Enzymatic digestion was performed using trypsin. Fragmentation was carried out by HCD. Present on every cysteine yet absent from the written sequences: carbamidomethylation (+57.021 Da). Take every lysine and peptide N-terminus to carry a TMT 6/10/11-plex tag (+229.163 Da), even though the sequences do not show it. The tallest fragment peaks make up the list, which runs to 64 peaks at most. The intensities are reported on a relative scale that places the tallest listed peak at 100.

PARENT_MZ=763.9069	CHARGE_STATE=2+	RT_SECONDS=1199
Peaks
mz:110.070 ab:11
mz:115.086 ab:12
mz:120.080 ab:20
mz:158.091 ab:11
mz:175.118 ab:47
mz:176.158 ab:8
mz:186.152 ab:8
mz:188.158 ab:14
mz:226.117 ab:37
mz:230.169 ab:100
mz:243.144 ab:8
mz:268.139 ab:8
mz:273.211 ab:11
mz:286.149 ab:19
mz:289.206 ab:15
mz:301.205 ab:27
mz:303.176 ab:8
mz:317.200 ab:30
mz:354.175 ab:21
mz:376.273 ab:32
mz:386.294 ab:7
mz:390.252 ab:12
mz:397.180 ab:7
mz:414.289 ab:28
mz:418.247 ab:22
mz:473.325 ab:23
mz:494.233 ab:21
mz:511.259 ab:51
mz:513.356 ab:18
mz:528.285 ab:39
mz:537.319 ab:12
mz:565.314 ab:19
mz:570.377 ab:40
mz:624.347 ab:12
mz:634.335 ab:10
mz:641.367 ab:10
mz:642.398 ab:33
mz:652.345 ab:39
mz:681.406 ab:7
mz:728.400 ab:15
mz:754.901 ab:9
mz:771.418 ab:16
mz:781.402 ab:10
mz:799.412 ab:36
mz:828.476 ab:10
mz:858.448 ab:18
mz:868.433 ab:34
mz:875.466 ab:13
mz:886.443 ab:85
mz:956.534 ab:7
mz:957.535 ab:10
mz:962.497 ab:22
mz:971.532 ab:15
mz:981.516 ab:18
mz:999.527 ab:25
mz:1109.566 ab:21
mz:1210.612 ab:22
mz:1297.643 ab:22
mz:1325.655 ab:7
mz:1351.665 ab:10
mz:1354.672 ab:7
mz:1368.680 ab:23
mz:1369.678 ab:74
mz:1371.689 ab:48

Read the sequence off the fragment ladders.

The neutral mass calculated from the precursor m/z 763.9069 and charge 2+ is 1525.799 Da.

y-ion ladder, read starting at the C-terminus, from H2O plus a proton (19.018):
y1 175.118: +156.100 = R
y2 303.176: +128.058 = Q
y4 528.285: +225.109 = possibly P + Q (order not shown)
y5 641.367: +113.082 = L/I
y6 728.400: +87.033 = S
y7 875.466: +147.066 = F
y8 962.497: +87.031 = S
y9 1109.566: +147.069 = F
y10 1210.612: +101.046 = T
What remains between the final y ion and the whole peptide (MH+)? 316.19 = S with the terminal +229.16

b series | from N-terminus | start H+ (1.007):
b1 317.200: +316.193 = S with the terminal +229.16
b2 418.247: +101.047 = T
b3 565.314: +147.067 = F
b4 652.345: +87.031 = S
b5 799.412: +147.067 = F
b6 886.443: +87.031 = S
b7 999.527: +113.084 = L/I

The steps fix STFSFSL{225.109}QR, where a mass stands for residues that they leave open. L stands for leucine or isoleucine, which have the same mass.

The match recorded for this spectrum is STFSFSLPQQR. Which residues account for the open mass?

PQ accounts for the 225.109 gap (calc. 225.111).
Whole peptide: calculated 1525.809 Da, measured 1525.799.

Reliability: 0.99
Peak annotations: 175.118 (y1) | 303.176 (y2) | 528.285 (y4) | 641.367 (y5) | 728.400 (y6) | 875.466 (y7) | 962.497 (y8) | 1109.566 (y9) | 1210.612 (y10) | 317.200 (b1) | 418.247 (b2) | 565.314 (b3) | 652.345 (b4) | 799.412 (b5) | 886.443 (b6) | 999.527 (b7) | 158.091 (y1-NH3) | 286.149 (y2-NH3) | 511.259 (y4-NH3) | 624.347 (y5-NH3) | 858.448 (y7-NH3) | 634.335 (b4-H2O) | 781.402 (b5-H2O) | 868.433 (b6-H2O) | 981.516 (b7-H2O) | 289.206 (a1) | 390.252 (a2) | 537.319 (a3) | 771.418 (a5) | 971.532 (a7) | 754.901 (precursor-H2O(2+)) | 226.117 (PQ internal) | 354.175 (PQQ internal) | 120.080 (immonium F) | 230.169 (intact tag)